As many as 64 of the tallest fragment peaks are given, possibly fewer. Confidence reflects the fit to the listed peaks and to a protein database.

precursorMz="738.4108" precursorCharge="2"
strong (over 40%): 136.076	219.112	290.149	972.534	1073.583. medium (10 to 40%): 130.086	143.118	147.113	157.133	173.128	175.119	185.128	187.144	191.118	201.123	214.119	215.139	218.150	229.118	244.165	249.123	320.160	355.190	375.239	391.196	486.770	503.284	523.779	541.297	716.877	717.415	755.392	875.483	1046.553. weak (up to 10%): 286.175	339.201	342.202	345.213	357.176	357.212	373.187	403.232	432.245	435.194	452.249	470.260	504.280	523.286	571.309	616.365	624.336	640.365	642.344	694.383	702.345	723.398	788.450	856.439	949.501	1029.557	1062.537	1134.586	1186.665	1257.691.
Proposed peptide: FAAITPSATLAVDAK
Posterior probability: 0.99
Monoisotopic mass: 1474.8031 Da
Error: +2.6 ppm
Explained intensity: 58%
Backbone bonds with an ion: 12 of 14
Stretches of unproven order: F1-A2, V12-D13
Peak identities: 130.09 (y1-NH3); 147.11 (y1); 157.13 (int AI-CO); 185.13 (int AI); 187.14 (int IT-CO); 191.12 (a2); 201.12 (y2-NH3); 215.14 (int IT); 218.15 (y2); 219.11 (b2); 286.18 (int AIT); 290.15 (b3); 357.18 (int TPSA); 357.21 (int AAIT); 375.24 (a4); 403.23 (b4); 432.25 (y4); 470.26 (int PSATL); 486.77 (y10++); 503.28 (y5); 504.28 (b5); 541.30 (int PSATLA); 616.37 (y6); 717.42 (y7); 788.45 (y8); 875.48 (y9); 972.53 (y10); 1073.58 (y11); 1186.67 (y12)

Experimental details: Sample conditions: organism: Homo sapiens (ancient); material: dental calculus; extract: demineralized, SP3 protein extraction. For digestion, trypsin was used. MS/MS acquired on Q Exactive.